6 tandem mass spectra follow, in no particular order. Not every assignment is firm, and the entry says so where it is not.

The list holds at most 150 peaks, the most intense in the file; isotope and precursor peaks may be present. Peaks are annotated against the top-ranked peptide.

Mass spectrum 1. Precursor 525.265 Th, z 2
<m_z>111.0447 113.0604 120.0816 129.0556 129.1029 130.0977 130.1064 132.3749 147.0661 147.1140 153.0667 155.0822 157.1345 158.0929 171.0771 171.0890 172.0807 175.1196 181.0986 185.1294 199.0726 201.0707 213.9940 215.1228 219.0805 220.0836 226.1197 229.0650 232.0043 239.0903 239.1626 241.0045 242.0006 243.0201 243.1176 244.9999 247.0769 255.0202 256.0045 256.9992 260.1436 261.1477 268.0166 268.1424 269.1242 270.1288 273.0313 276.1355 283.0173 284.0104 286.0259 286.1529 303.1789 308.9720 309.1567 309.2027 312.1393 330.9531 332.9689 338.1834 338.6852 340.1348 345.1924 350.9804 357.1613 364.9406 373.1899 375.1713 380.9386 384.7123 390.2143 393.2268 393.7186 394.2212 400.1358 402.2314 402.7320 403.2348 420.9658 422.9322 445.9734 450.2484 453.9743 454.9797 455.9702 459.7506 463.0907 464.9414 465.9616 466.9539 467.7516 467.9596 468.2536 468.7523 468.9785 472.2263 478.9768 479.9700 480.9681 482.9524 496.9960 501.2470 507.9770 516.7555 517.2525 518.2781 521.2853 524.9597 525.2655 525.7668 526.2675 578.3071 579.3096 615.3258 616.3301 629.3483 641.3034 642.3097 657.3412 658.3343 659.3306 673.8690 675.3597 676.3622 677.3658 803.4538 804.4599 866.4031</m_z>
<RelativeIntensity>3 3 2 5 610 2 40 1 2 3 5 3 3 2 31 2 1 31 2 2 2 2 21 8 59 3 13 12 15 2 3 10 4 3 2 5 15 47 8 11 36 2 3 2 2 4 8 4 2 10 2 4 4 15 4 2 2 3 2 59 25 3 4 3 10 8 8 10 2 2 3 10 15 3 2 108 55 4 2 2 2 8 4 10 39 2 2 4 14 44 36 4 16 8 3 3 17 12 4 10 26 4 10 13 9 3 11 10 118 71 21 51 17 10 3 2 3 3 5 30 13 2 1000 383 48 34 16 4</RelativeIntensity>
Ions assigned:
- 175.12: y1 +R
- 303.18: y2 +Q
- 450.25: y3 +F
- 521.29: y4 +A
- 578.31: y5 +G
- 675.36: y6 +P
- 338.18: y6^2
- 803.45: y7 +K
- 402.23: y7^2
- 467.75: y8^2 +M
- 247.08: b2 +DM
- 375.17: b3 +K
- 472.23: b4 +P
- 158.09: y1-17
- 286.15: y2-17
- 658.33: y6-17
- 393.72: y7-17^2
- 229.07: b2-18
- 357.16: b3-18
- 219.08: a2
- 516.76: parent-17^2
- 525.27: parent^2
- 155.08: int(PG)
- 226.12: int(PGA)
- 260.14: int(MK)
- 276.14: int(FQ)
- 373.19: int(PGAF)
- 501.25: int(PGAFQ)
- 120.08: F immonium
- 220.08: a2 iso1
- 261.15: int(MK) iso1
- 338.69: y6^2 iso1
- 394.22: y7-17^2 iso1
- 402.73: y7^2 iso1
- 403.23: y7^2 iso2
- 468.25: y8^2 iso1
- 468.75: y8^2 iso2
- 517.25: parent-17^2 iso1
- 525.77: parent^2 iso1
- 526.27: parent^2 iso2
- 579.31: y5 iso1
- 676.36: y6 iso1
- 677.37: y6 iso2
- 804.46: y7 iso1
Best hit: DMKPGAFQR (99%)
Molecular formula: C45H72N14O13S; Cleavages seen: 8 of 8

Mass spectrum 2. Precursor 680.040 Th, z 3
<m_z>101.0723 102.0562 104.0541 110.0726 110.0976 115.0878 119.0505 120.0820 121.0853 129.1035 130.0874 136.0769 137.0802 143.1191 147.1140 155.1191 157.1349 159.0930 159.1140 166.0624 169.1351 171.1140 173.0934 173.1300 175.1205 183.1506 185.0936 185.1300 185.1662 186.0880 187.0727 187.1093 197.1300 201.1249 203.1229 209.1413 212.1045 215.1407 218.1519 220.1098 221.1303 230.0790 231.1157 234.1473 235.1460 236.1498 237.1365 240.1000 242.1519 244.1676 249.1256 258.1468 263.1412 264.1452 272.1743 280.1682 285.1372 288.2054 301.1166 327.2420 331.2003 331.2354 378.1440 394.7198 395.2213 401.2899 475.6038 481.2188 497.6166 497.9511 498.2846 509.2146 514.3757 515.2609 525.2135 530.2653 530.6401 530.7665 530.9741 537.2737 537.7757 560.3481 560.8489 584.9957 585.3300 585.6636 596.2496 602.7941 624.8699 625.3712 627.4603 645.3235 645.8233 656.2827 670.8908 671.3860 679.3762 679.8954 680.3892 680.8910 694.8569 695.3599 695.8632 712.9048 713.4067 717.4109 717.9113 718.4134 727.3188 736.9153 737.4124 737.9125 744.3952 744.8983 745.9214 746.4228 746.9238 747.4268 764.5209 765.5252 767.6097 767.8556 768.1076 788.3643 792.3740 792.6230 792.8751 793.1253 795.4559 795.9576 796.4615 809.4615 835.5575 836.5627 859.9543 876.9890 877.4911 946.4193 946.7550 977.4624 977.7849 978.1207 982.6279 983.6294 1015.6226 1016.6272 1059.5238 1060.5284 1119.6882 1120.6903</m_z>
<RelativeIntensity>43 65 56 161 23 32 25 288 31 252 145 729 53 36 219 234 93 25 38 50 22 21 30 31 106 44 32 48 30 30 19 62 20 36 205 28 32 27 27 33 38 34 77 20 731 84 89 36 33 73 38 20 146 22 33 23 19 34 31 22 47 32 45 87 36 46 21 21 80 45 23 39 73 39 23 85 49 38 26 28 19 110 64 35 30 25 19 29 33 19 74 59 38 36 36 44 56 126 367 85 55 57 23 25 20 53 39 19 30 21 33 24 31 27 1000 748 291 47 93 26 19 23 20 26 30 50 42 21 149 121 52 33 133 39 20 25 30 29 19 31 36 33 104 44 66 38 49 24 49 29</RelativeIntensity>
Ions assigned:
- 175.12: y1 +R
- 288.21: y2 +L
- 401.29: y3 +I
- 514.38: y4 +L
- 627.46: y5 +L
- 764.52: y6 +H
- 835.56: y7 +A
- 982.63: y8 +F
- 1119.69: y9 +H
- 560.35: y9^2
- 624.87: y10^2 +E
- 717.41: y12^2 +GQ
- 745.92: y13^2 +G
- 795.46: y14^2 +V
- 530.64: y14^3
- 876.99: y15^2 +Y
- 585.00: y15^3
- 736.92: y13-18^2
- 737.41: y13-17^2
- 102.06: a1
- 186.09: int(GQ)
- 235.15: int(YV-28)
- 263.14: int(YV)
- 285.14: int(HF)
- 101.07: Q immonium
- 110.07: H immonium
- 120.08: F immonium
- 136.08: Y immonium
- 121.09: F immonium iso1
- 137.08: Y immonium iso1
- 236.15: int(YV-28) iso1
- 264.15: int(YV) iso1
- 530.97: y14^3 iso1
- 560.85: y9^2 iso1
- 585.33: y15^3 iso1
- 585.66: y15^3 iso2
- 625.37: y10^2 iso1
- 717.91: y12^2 iso1
- 718.41: y12^2 iso2
- 737.91: y13-17^2 iso1
- 746.42: y13^2 iso1
- 746.92: y13^2 iso2
- 747.43: y13^2 iso3
- 765.53: y6 iso1
- 795.96: y14^2 iso1
- 796.46: y14^2 iso2
- 836.56: y7 iso1
- 877.49: y15^2 iso1
- 983.63: y8 iso1
- 1120.69: y9 iso1
Best hit: (ac)-SRYVGGQEHFAHLLILR (99%)
Molecular formula: C93H144N28O24; Cleavages seen: 14 of 16

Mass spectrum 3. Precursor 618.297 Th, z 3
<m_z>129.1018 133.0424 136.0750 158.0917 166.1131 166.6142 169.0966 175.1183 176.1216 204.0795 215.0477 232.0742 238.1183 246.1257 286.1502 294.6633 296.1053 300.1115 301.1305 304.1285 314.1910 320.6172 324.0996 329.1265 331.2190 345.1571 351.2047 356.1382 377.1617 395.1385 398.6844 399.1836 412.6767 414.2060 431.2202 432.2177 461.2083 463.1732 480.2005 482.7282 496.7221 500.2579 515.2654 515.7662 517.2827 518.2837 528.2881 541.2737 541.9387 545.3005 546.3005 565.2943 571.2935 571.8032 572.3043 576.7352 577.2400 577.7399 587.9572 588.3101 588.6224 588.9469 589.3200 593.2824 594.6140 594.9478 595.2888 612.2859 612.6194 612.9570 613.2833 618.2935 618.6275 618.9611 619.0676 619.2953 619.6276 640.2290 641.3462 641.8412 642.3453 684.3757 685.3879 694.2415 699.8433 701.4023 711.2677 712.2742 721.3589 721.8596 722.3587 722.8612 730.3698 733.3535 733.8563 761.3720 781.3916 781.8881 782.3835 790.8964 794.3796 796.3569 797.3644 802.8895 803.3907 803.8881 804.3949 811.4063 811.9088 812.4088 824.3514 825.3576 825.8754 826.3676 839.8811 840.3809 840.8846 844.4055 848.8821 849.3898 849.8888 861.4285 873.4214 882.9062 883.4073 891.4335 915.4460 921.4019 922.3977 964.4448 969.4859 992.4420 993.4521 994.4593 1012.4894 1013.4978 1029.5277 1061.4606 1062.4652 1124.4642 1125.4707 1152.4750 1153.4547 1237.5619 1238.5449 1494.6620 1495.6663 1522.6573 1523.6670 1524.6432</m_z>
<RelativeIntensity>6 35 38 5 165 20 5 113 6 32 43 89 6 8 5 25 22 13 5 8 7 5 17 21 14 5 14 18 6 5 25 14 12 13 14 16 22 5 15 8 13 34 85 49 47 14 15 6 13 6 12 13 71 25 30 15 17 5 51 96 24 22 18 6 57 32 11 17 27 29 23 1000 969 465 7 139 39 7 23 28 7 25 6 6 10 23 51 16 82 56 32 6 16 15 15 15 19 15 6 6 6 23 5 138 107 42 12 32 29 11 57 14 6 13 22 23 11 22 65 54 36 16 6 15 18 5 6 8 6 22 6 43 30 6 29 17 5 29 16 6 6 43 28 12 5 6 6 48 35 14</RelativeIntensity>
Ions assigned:
- 175.12: y1 +R
- 331.22: y2 +R
- 166.11: y2^2
- 517.28: y4 +GE
- 294.66: y5^2 +A
- 701.40: y6 +I
- 351.20: y6^2
- 861.43: y7 +C(cam)
- 431.22: y7^2
- 1029.53: y9 +PA
- 515.27: y9^2
- 571.80: y10^2 +I
- 811.41: y13^2 +YC(cam)R
- 541.27: y13^3
- 594.61: y14^3 +C(cam)
- 232.07: b2 +AC(cam)
- 395.14: b3 +Y
- 711.27: b5 +C(cam)R
- 356.14: b5^2
- 824.35: b6 +I
- 412.68: b6^2
- 921.40: b7 +P
- 461.21: b7^2
- 992.44: b8 +A
- 496.72: b8^2
- 1152.48: b9 +C(cam)
- 576.74: b9^2
- 1522.66: b13
- 839.88: b14^2 +R
- 158.09: y1-17
- 314.19: y2-17
- 500.26: y4-17
- 571.29: y5-17
- 286.15: y5-17^2
- 684.38: y6-17
- 844.41: y7-17
- 915.45: y8-17
- 1012.49: y9-17
- 641.35: y11-17^2
- 721.36: y12-17^2
- 802.89: y13-17^2
- 882.91: y14-17^2
- 694.24: b5-17
- 204.08: a2
- 796.36: a6
- 964.44: a8
- 1494.66: a13
- 612.29: parent-18^3
- 612.62: parent-17^3
- 618.29: parent^3
- 169.10: int(PA)
- 296.11: int(C(cam)Y-28)
- 324.10: int(C(cam)Y)
- 329.13: int(PAC(cam))
- 345.16: int(AC(cam)I)
- 414.21: int(AGER)
- 480.20: int(YC(cam)R)
- 593.28: int(YC(cam)RI)
- 640.23: int(C(cam)YC(cam)R)
- 133.04: C(cam) immonium
- 136.08: Y immonium
- 166.61: y2^2 iso1
- 176.12: y1 iso1
- 515.77: y9^2 iso1
- 518.28: y4 iso1
- 572.30: y10^2 iso1
- 577.24: b9^2 iso1
- 577.74: b9^2 iso2
- 594.95: y14^3 iso1
- 612.96: parent-17^3 iso1
- 618.63: parent^3 iso1
- 618.96: parent^3 iso2
- 619.30: parent^3 iso3
- 712.27: b5 iso1
- 721.86: y12-17^2 iso1
- 722.36: y12-17^2 iso2
- 722.86: y12-17^2 iso3
- 797.36: a6 iso1
- 803.39: y13-17^2 iso1
- 803.89: y13-17^2 iso2
- 804.39: y13-17^2 iso3
- 811.91: y13^2 iso1
- 812.41: y13^2 iso2
- 825.36: b6 iso1
- 826.37: b6 iso2
- 840.38: b14^2 iso1
- 840.88: b14^2 iso2
- 883.41: y14-17^2 iso1
- 922.40: b7 iso1
- 993.45: b8 iso1
- 994.46: b8 iso2
- 1013.50: y9-17 iso1
- 1495.67: a13 iso1
- 1523.67: b13 iso1
Best hit: AC(cam)YC(cam)RIPAC(cam)IAGERR (99%)
Molecular formula: C75H125N27O22S3; Cleavages seen: 12 of 14

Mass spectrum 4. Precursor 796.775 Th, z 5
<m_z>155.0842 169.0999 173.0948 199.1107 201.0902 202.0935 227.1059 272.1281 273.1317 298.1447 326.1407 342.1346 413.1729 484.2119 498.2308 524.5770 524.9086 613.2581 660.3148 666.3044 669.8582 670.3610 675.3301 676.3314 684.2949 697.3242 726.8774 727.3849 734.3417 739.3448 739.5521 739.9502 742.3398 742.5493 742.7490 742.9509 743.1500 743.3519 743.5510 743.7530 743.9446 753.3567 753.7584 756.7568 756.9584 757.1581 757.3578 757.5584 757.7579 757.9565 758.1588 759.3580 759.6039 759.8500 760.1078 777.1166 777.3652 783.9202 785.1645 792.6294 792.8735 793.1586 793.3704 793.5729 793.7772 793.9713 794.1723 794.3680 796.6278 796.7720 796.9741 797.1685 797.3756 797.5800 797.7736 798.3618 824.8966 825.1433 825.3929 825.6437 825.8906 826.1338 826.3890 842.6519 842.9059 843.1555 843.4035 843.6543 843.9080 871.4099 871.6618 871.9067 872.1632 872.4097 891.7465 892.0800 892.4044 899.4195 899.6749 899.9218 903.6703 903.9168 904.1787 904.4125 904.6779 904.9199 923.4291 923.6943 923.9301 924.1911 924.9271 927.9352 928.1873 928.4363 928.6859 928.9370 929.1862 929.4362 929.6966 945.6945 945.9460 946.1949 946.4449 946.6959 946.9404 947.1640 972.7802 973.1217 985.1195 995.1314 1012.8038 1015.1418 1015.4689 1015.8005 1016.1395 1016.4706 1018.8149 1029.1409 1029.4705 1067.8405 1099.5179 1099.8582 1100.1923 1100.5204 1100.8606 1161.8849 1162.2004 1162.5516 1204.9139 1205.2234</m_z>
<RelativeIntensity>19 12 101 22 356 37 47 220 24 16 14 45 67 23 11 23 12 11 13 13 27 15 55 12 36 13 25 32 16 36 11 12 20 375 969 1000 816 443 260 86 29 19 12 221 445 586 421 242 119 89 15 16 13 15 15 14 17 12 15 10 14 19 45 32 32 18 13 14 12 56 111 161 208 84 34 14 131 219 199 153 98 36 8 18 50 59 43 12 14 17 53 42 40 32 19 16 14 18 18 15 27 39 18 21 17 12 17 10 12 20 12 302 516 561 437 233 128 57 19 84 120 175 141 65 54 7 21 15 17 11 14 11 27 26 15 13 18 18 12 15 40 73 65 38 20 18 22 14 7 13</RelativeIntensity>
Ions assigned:
- 524.58: y13^3
- 891.75: y22^3
- 1015.14: y25^3 +QEL
- 1099.52: y28^3 +PGV
- 742.55: y32^5
- 756.76: y33^5 +A
- 201.09: b2 +AE
- 272.13: b3 +A
- 498.23: b5 +PE
- 613.26: b6 +D
- 684.29: b7 +A
- 734.34: y12-17^2
- 777.37: y13-18^2
- 173.09: a2
- 793.16: parent-18^5
- 793.37: parent-17^5
- 796.77: parent^5
- 202.09: b2 iso1
- 273.13: b3 iso1
- 524.91: y13^3 iso1
- 742.75: y32^5 iso1
- 742.95: y32^5 iso2
- 743.15: y32^5 iso3
- 756.96: y33^5 iso1
- 757.16: y33^5 iso2
- 757.36: y33^5 iso3
- 793.57: parent-17^5 iso1
- 793.78: parent-17^5 iso2
- 793.97: parent-17^5 iso3
- 796.97: parent^5 iso1
- 797.17: parent^5 iso2
- 797.38: parent^5 iso3
- 892.08: y22^3 iso1
- 1015.47: y25^3 iso1
- 1015.80: y25^3 iso2
- 1016.14: y25^3 iso3
- 1099.86: y28^3 iso1
- 1100.19: y28^3 iso2
- 1100.52: y28^3 iso3
Best hit: AEAPEDAPGVQELYTHWLQGTDSEC(cam)AGRLLHTQYH (60%) or something else (40%)

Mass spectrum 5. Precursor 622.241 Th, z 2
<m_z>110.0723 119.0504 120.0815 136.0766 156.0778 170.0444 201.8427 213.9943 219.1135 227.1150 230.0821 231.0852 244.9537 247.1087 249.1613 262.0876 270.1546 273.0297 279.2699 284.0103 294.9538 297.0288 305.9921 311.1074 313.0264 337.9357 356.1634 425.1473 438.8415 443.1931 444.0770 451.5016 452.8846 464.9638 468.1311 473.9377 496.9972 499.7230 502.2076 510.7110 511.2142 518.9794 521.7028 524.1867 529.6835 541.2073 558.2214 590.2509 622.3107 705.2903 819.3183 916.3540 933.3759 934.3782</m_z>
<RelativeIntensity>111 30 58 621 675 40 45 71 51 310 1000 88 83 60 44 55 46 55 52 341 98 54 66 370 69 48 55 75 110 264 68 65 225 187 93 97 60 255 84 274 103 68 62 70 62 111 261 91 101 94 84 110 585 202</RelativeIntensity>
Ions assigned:
- 156.08: y1 +H
- 227.12: y2 +A
- 356.16: y3 +E
- 443.19: y4 +S
- 558.22: y5 +D
- 705.29: y6 +F
- 819.32: y7 +N
- 933.38: y8 +N
- 311.11: b2 +YM(ox)
- 425.15: b3 +N
- 916.35: y8-17
- 247.11: b2-64
- 262.09: int(M(ox)N)
- 110.07: H immonium
- 120.08: F immonium
- 136.08: Y immonium
- 934.38: y8 iso1
Best hit: YM(ox)NNFDSEAH (99%)
Molecular formula: C52H70N14O20S; Cleavages seen: 8 of 9

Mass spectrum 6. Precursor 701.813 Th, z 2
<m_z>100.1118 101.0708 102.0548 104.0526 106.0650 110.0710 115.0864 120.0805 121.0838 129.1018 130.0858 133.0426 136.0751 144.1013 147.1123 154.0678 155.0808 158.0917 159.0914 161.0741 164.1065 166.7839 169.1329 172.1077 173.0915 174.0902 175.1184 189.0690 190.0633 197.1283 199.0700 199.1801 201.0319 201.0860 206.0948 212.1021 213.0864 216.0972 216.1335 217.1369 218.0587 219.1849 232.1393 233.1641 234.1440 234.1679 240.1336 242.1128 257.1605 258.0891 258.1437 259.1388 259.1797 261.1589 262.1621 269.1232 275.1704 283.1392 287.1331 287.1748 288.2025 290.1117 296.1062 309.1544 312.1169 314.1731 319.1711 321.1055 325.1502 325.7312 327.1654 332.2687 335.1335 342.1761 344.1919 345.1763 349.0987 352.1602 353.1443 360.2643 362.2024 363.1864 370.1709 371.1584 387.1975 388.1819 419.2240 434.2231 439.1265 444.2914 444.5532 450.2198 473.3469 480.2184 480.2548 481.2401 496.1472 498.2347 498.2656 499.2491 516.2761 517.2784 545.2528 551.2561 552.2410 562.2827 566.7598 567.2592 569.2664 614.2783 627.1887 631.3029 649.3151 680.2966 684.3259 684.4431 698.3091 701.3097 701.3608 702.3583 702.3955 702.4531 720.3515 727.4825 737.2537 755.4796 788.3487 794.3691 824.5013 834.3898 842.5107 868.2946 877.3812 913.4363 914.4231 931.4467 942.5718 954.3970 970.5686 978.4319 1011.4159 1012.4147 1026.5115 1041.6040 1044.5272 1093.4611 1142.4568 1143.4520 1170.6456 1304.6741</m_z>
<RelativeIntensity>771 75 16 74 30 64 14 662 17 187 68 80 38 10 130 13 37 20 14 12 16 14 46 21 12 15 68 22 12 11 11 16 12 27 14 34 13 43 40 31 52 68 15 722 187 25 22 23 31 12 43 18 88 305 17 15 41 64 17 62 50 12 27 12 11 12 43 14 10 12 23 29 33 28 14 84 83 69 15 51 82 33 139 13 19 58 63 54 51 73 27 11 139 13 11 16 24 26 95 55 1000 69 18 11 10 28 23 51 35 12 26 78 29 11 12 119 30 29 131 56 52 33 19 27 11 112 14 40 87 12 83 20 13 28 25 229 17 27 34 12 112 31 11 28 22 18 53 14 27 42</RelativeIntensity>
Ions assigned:
- 147.11: y1 +K
- 275.17: y2 +Q
- 362.20: y3 +S
- 419.22: y4 +G
- 516.28: y5 +P
- 631.30: y6 +D
- 794.37: y7 +Y
- 954.40: y8 +C(cam)
- 1011.42: y9 +G
- 1142.46: y10 +M
- 261.16: b2 +FL
- 129.10: y1-18
- 130.09: y1-17
- 257.16: y2-18
- 258.14: y2-17
- 344.19: y3-18
- 345.18: y3-17
- 498.27: y5-18
- 499.25: y5-17
- 614.28: y6-17
- 233.16: a2
- 155.08: int(PG)
- 161.07: int(MG-28)
- 189.07: int(MG)
- 190.06: int(GC(cam)-28)
- 213.09: int(DP)
- 216.10: int(SQ)
- 218.06: int(GC(cam))
- 242.11: int(PGS)
- 349.10: int(MGC(cam))
- 370.17: int(PGSQ)
- 439.13: int(C(cam)YD)
- 496.15: int(GC(cam)YD)
- 101.07: Q immonium
- 104.05: M immonium
- 120.08: F immonium
- 133.04: C(cam) immonium
- 136.08: Y immonium
- 121.08: F immonium iso1
- 234.17: a2 iso1
- 262.16: b2 iso1
- 517.28: y5 iso1
- 1012.41: y9 iso1
- 1143.45: y10 iso1
Best hit: FLMGC(cam)YDPGSQK (99%)
Molecular formula: C61H91N15O19S2; Cleavages seen: 10 of 11

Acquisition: The analysed material came from Homo sapiens. Fragmentation | HCD.